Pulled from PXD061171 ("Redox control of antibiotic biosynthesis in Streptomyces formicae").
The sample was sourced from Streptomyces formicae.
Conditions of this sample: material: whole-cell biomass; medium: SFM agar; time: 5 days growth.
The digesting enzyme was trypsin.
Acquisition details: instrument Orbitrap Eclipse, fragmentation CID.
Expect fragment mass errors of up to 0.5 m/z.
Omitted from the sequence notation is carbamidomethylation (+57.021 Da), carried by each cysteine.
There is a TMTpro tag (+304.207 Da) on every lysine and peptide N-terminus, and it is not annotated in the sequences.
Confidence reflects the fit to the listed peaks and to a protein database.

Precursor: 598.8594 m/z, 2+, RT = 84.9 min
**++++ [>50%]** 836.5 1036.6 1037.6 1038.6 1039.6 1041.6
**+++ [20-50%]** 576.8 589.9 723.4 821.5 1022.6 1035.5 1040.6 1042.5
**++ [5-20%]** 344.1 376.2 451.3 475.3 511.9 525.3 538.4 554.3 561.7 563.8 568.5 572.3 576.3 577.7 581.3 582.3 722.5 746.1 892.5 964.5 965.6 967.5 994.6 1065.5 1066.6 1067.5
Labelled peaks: 722.5 is y5 | 821.5 is y6 | 376.2 is b1 | 475.3 is b2 | 576.3 is b3 | 723.4 is b4 | 836.5 is b5 | 1022.6 is b6 | 344.1 is y2-17 | 994.6 is a6 | 589.9 is precursor-18(2+)
Match: AVTFLWR
Assignment confidence: near certain, 99%
Modified residues: only the fixed ones | Molecular formula: C52[13C]7H90N12[15N]2O12 | Mass error: +0.4 ppm | Bond coverage: 6 of 6 | Source protein: Putative esterase (KY5_6090, A0A291QHS9) | Precursor neutral mass: 1195.704 Da | Residues whose order the peaks leave open: none